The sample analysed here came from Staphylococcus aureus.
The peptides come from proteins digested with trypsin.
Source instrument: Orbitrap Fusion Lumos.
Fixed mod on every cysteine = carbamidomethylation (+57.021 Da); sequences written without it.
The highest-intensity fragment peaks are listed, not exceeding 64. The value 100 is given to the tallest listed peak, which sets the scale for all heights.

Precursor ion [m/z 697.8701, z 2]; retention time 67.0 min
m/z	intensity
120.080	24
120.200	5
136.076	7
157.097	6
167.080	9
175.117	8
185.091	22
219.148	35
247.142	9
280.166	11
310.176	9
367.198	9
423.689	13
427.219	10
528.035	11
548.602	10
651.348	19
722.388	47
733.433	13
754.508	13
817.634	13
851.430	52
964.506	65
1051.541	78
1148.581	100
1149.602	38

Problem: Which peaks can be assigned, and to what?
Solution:
- y2, 310.18
- y3, 367.20
- y6, 651.35
- y7, 722.39
- y8, 851.43
- y9, 964.51
- y10, 1051.54
- y11, 1148.58
- b2, 247.14
- a2, 219.15
- internal PS-28, 157.10
- internal PS-18, 167.08
- internal PS, 185.09
- internal PSLE, 427.22
- imm. F, 120.08
- imm. Y, 136.08

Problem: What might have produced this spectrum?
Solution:
1) VFPSLEAGNIGYK (almost certain, 99%)

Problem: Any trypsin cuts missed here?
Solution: Missed cleavages: none.

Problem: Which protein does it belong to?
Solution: Phosphate acetyltransferase (pta, P65862), residues 269 to 281.